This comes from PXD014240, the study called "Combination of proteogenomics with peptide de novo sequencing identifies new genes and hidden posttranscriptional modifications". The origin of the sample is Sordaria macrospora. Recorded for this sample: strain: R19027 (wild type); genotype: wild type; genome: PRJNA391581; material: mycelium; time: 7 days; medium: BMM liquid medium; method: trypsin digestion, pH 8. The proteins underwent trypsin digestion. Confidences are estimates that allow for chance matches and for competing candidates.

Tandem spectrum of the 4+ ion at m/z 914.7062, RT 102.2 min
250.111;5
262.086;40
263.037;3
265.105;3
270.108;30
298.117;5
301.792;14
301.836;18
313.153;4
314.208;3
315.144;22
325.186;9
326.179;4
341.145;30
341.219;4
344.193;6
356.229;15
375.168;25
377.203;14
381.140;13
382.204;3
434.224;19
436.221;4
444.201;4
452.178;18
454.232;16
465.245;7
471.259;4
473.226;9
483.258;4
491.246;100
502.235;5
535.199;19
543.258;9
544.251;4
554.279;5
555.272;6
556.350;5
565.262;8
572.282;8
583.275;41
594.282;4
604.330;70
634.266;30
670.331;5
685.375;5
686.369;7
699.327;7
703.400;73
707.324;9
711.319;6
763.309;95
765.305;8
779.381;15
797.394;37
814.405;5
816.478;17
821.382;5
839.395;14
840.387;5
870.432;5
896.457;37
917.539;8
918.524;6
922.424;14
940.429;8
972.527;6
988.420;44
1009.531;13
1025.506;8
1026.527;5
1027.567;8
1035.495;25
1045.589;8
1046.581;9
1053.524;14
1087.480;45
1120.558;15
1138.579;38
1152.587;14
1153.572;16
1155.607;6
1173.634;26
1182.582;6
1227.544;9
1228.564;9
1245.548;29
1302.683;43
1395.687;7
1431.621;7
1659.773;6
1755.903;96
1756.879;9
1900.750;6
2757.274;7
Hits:
1) NM(ox)LC(cam)VEPGAVGTWQVLEPGDALEGAQTIVLGGKTE (firm, 99%)
PTMs: oxidation on M2 and carbamidomethylation on C4; Formula: C158H255N41O54S2; Mass error: +1.3 ppm; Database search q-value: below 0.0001; From protein: Glucose-6-phosphate 1-epimerase (SMACR_04833, A0A8S8ZRA4); Location: 312-346; Organism: Sordaria macrospora; Measured neutral mass: 3654.796 Da; Order not fixed by the main ion series: N1-M2, P7-A9, G11-T12, Q14-E17, P18-L22, G24-A25, K33-E35
Peaks accounted for:
  262.086 b2
  270.108 int(PGD)
  314.208 int(TIV)
  315.144 int(WQ)
  325.186 int(PGAV)
  341.145 int(PGDA)
  341.219 int(QVL)
  344.193 int(GGKT)
  356.229 int(LGGK)
  375.168 b3
  377.203 y3
  434.224 y4
  454.232 int(PGDAL)
  483.258 int(PGAVGT)
  491.246 y5
  502.235 int(LC(cam)VE)
  535.199 b4
  604.330 y6
  634.266 b5
  685.375 y7-H2O
  686.369 y7-NH3
  703.400 y7
  763.309 b6
  816.478 y8
  917.539 y9
  988.420 b9
  1027.567 y10-H2O
  1045.589 y10
  1087.480 b10
  1173.634 y12
  1227.544 b12-H2O
  1245.548 b12
  1302.683 y13
  1431.621 b13
  1755.903 y18